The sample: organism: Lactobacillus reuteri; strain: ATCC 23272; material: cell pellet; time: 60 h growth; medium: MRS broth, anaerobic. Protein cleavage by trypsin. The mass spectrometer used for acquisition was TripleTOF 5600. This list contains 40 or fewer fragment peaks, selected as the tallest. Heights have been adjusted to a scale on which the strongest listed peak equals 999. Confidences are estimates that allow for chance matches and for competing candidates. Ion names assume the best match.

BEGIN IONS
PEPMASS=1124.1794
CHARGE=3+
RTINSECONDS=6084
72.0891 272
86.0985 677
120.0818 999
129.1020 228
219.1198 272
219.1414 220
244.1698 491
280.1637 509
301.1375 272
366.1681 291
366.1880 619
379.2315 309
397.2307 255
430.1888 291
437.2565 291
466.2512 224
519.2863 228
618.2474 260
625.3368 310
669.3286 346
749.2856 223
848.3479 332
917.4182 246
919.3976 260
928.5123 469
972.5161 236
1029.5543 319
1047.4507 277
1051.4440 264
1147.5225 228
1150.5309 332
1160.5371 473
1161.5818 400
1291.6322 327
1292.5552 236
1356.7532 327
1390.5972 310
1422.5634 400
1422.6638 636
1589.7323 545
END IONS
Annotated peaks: no assignments
Putative peptide: no confident match